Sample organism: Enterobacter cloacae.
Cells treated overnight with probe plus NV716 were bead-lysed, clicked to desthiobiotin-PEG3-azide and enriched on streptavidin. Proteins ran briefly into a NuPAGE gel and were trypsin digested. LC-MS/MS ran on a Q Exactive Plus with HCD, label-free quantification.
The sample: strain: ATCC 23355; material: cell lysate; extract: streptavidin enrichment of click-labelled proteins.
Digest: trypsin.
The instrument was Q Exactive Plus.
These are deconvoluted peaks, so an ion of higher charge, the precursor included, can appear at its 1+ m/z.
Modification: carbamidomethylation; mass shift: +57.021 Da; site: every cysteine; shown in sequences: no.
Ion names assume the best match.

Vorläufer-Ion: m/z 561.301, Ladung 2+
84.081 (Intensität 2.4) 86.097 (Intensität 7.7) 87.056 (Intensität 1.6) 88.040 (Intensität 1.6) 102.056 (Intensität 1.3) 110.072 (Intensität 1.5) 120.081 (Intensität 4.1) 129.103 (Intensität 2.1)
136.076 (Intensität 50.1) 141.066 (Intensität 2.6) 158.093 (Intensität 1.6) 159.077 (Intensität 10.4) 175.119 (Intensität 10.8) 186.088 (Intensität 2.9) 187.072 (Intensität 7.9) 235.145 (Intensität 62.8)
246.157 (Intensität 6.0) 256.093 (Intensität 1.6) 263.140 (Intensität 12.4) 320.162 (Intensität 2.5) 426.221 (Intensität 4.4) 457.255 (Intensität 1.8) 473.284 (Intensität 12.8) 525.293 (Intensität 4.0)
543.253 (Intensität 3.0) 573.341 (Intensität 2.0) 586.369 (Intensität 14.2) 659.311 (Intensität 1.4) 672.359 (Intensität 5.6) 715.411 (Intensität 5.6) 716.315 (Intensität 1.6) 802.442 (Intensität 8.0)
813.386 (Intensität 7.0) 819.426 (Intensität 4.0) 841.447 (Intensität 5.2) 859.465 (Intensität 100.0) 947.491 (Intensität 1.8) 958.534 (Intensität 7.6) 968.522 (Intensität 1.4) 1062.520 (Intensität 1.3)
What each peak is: 175.119 is y1+ +R; 473.284 is y4+ +GQL; 586.369 is y5+ +I; 715.411 is y6+ +E; 802.442 is y7+ +S; 859.465 is y8+ +G; 958.534 is y9+ +V; 263.140 is b2+ +YV; 320.162 is b3+ +G; 947.491 is b9+; 158.093 is y1-NH3+; 841.447 is y8-H2O+; 235.145 is a2+; 186.088 is int(GQ); 86.097 is Imm-L/I; 102.056 is Imm-E; 136.076 is Imm-Y
Leading candidate: YVGSEIGQLR (very high, 99%)
Modifications: none
Calculated mass: 1120.5877 Da
Share of listed intensity explained: 79%
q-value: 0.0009
Termini: one end was not made by the enzyme
Stretches of unproven order: G7-L9